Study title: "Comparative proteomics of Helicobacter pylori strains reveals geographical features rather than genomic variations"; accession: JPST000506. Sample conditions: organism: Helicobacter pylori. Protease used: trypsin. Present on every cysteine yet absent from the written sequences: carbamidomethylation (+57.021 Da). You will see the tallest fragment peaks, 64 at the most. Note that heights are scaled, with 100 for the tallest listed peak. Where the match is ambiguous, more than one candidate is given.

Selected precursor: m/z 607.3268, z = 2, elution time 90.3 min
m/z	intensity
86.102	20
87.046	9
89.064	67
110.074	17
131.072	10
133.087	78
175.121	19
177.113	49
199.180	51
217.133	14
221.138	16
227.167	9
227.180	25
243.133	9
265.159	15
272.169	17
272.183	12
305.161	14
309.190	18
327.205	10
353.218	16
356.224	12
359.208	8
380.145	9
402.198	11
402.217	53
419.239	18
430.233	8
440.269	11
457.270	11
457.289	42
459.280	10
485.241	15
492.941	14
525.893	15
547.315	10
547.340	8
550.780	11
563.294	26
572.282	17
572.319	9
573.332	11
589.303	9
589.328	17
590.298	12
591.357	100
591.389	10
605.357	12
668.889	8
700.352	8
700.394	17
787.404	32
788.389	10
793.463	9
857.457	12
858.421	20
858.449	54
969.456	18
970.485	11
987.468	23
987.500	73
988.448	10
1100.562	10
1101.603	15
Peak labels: 987.500 [y9]; 858.449 [y8]; 199.180 [a2]; 457.289 [y4]; 787.404 [y7]; 227.180 [b2]; 175.121 [y1]; 969.456 [y9-H2O]; 272.169 [y2]; 485.241 [y9-H2O²⁺]; 356.224 [b3]; 440.269 [y4-NH3]; 550.780 [y10²⁺]; 1100.562 [y10]; 572.319 [y5]
Potential peptides:
- LLEASQDGKPR (99%)
Formula: C51H88N16O18 | Monoisotopic mass: 1212.6463 Da | Error: -5.9 ppm | Share of listed intensity explained: 30% | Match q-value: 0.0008 | Residues whose order the peaks leave open: S5-Q6, G8-K9